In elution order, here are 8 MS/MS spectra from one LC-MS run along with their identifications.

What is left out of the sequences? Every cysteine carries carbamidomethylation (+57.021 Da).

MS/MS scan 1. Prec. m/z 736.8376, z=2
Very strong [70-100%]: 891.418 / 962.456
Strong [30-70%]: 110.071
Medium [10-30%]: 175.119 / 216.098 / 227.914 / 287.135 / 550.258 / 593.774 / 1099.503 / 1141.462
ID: SQASHAGSQVESER
Chance of being right: 0.90
Molecular formula: C57H93N21O25; Theoretical neutral mass: 1471.6651 Da; Precursor error: -3.1 ppm; Bond coverage: 6 of 13; Source protein: histidine kinase (MXAN_0612, Q1DEP3); Residues: 35-48
Annotated peaks:
ion	m/z
H immonium	110.071
y_1	175.119
b_2	216.098
b_3	287.135
y_10^2	550.258
y_11^2	593.774
y_8	891.418
y_9	962.456
y_10	1099.503

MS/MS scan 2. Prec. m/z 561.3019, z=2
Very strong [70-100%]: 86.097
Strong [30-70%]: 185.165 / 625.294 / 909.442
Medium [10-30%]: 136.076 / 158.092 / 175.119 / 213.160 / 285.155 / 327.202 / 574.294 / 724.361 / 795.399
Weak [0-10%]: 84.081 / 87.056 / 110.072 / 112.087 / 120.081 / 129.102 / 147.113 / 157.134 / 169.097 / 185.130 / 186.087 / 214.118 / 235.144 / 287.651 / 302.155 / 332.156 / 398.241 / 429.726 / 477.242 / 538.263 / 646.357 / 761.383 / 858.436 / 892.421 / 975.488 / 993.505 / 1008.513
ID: IVNAVSAYER
Chance of being right: 0.99
Molecular formula: C49H80N14O16; Theoretical neutral mass: 1120.5877 Da; Precursor error: +1.4 ppm; Bond coverage: 7 of 9; Source protein: Type III pantothenate kinase (coaX, Q1D4U7); Residues: 111-120
Annotated peaks:
ion	m/z
L/I immonium	86.097
N immonium	87.056
R-17 immonium	112.087
Y immonium	136.076
y_1-17	158.092
y_1	175.119
a_2	185.165
internal-NA	186.087
b_2	213.160
internal-VN	214.118
internal-VNA	285.155
b_3	327.202
b_4	398.241
y_4	538.263
y_5	625.294
y_6	724.361
y_7	795.399
y_8-17	892.421
y_8	909.442
y_9	1008.513

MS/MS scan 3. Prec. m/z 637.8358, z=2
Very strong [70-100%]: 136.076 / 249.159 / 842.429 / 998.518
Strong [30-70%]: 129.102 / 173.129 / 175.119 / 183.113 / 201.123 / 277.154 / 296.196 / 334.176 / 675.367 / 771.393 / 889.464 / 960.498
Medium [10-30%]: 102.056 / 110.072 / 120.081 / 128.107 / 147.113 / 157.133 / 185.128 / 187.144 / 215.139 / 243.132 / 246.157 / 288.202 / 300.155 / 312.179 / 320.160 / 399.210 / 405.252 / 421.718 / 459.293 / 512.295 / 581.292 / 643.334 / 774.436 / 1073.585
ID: LYGVAQMLSHR
Chance of being right: 0.99
Molecular formula: C56H91N17O15S; Theoretical neutral mass: 1273.6601 Da; Precursor error: -2.4 ppm; Bond coverage: 10 of 10; Source protein: argininosuccinate synthase (argG, Q1D261); Residues: 384-394
Annotated peaks:
ion	m/z
H immonium	110.072
Y immonium	136.076
y_1	175.119
a_2	249.159
b_2	277.154
y_2	312.179
internal-YGV	320.160
b_3	334.176
y_3	399.210
y_7^2	421.718
y_4	512.295
y_10^2	581.292
y_5	643.334
y_6	771.393
y_7	842.429
y_9	998.518
Probably co-isolated: VTLADVSEAGLAK, 2+, precursor 637.36. Ions: y_1 147.113, b_2 201.123, y_5 459.293, y_7 675.367, y_8 774.436, y_9 889.464, y_10 960.498, y_11 1073.585

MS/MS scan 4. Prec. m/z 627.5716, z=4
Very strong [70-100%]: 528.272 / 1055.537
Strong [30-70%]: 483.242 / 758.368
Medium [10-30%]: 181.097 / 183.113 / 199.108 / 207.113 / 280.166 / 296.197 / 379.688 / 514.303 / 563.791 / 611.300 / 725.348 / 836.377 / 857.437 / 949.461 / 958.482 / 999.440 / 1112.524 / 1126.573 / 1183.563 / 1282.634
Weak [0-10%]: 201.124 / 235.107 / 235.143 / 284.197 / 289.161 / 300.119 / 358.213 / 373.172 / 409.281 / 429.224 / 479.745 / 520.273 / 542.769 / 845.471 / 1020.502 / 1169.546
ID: VALSGDLKDGYYVAPTVFQGHNR
Chance of being right: 0.90
Molecular formula: C113H171N31O34; Theoretical neutral mass: 2506.2605 Da; Precursor error: -1.3 ppm; Bond coverage: 10 of 22; Source protein: Aldehyde dehydrogenase family protein (MXAN_5040, Q1D2C8); Residues: 373-395
Annotated peaks:
ion	m/z
internal-PT-18	181.097
internal-LS-18	183.113
internal-PT	199.108
internal-LS	201.124
b_3	284.197
y_2	289.161
internal-LSGD	373.172
y_6^2	379.688
y_7^2	429.224
y_8^2	479.745
y_4	483.242
y_9^2	528.272
y_10^2	563.791
y_5	611.300
y_6	758.368
y_7	857.437
y_8	958.482
y_9	1055.537
y_10	1126.573
b_12	1282.634

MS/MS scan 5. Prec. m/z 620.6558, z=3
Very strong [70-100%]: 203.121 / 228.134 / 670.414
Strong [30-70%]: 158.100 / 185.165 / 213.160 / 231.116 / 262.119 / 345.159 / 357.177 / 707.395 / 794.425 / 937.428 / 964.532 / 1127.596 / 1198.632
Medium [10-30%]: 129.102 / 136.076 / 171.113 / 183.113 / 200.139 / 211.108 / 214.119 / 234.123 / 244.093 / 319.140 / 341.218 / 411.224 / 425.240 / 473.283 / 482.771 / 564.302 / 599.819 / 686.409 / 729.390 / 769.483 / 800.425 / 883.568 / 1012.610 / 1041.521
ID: MVNFGIAYGLSPHGLGAR
Chance of being right: 0.90
Molecular formula: C84H130N24O22S; Theoretical neutral mass: 1858.9512 Da; Precursor error: -3.0 ppm; Bond coverage: 8 of 17; Source protein: DNA polymerase I (polA, Q1D7R1); Residues: 739-756
Annotated peaks:
ion	m/z
Y immonium	136.076
a_2	203.121
internal-GLG	228.134
b_2	231.116
internal-NFG	319.140
b_3	345.159
y_5	473.283
y_10^2	482.771
y_11^2	564.302
y_12^2	599.819
y_7	707.395
y_8	794.425
y_10	964.532
y_11	1127.596
y_12	1198.632

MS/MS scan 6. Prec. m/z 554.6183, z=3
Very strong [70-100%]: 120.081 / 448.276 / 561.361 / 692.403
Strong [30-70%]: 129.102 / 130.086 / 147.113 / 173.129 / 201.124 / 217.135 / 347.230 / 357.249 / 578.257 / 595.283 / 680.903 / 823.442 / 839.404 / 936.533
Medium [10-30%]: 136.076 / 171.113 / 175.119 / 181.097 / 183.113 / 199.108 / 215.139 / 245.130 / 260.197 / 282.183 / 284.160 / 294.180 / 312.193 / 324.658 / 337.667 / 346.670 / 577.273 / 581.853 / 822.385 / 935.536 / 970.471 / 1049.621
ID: QLHDTPFMMLTSLK
Chance of being right: 0.99
Molecular formula: C74H120N18O21S2; Theoretical neutral mass: 1660.8317 Da; Precursor error: +0.8 ppm; Bond coverage: 9 of 13; Source protein: Response regulator CheY4 (cheY4, Q1D8X2); Residues: 73-86
Annotated peaks:
ion	m/z
F immonium	120.081
y_1-18	129.102
y_1-17	130.086
y_1	147.113
internal-TP-28	171.113
internal-SL-28	173.129
internal-TP-18	181.097
internal-SL-18	183.113
internal-TP	199.108
internal-SL	201.124
internal-LT	215.139
internal-PF-28	217.135
internal-PF	245.130
y_2	260.197
b_6-18^2	337.667
b_6^2	346.670
y_3	347.230
y_4	448.276
y_5	561.361
b_5-18	577.273
b_5-17	578.257
b_5	595.283
y_6	692.403
b_7-17	822.385
y_7	823.442
b_7	839.404

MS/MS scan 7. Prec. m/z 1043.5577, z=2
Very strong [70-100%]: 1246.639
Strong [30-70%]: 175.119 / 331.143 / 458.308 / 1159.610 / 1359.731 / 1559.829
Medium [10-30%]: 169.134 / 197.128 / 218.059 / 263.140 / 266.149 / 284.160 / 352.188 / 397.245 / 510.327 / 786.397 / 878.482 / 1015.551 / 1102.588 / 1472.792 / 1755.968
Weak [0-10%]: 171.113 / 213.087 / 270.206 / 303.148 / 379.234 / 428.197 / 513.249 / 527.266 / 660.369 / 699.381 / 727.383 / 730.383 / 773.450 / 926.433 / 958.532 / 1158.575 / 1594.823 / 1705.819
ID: CGLPVSLISGSGGQLSDALVR
Chance of being right: 0.90
Molecular formula: C88H152N26O30S; Theoretical neutral mass: 2085.0888 Da; Precursor error: +5.8 ppm; Bond coverage: 15 of 20; Source protein: Aldehyde dehydrogenase family protein (MXAN_2841, Q1D8H1); Residues: 205-225
Annotated peaks:
ion	m/z
internal-PV-28	169.134
internal-GL	171.113
y_1	175.119
internal-PV	197.128
b_2	218.059
internal-PVS-18	266.149
internal-PVS	284.160
a_3	303.148
b_3	331.143
internal-LPVS	397.245
b_4	428.197
y_4	458.308
internal-PVSLI	510.327
b_5	527.266
y_6	660.369
a_7	699.381
b_7	727.383
y_7	773.450
y_18^2	878.482
y_9	958.532
y_10	1015.551
y_11	1102.588
y_12	1159.610
y_13	1246.639
y_14	1359.731
y_15	1472.792
y_16	1559.829
y_18	1755.968

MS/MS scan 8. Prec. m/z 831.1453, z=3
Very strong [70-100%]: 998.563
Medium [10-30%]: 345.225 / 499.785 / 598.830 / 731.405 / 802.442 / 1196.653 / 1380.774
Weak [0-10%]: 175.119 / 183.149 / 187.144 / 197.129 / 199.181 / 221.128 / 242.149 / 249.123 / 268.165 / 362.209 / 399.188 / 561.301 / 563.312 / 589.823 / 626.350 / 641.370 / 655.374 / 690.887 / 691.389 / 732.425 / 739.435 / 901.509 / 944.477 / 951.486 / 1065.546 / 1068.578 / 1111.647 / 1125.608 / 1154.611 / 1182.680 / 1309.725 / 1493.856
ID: KVPTAELTLDGALAIPVAGLTDGIR
Chance of being right: 0.99
Molecular formula: C111H191N29O35; Theoretical neutral mass: 2490.4057 Da; Precursor error: +3.3 ppm; Bond coverage: 13 of 24; Source protein: Acyl-CoA dehydrogenase (MXAN_3978, Q1D5B5); Residues: 258-282
Annotated peaks:
ion	m/z
y_1	175.119
internal-VP	197.129
internal-GAL	242.149
internal-PVA	268.165
y_3	345.225
internal-PTAE	399.188
y_10^2	499.785
y_5	561.301
b_11^2	563.312
b_12-18^2	589.823
b_12^2	598.830
b_6	626.350
b_13^2	655.374
b_14^2	690.887
b_14^2 M+1	691.389
y_7	731.405
b_7	739.435
y_8	802.442
y_9	901.509
y_10	998.563
y_11	1111.647
b_11	1125.608
y_12	1182.680
b_12	1196.653
b_13	1309.725
b_14	1380.774
b_15	1493.856

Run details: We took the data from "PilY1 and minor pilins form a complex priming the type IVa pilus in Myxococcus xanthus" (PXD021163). Derived from Myxococcus xanthus DK 1622. Conditions of this sample: strain: DK1622 derivative. Proteins were digested with trypsin. Measurements were performed with Q Exactive as the instrument.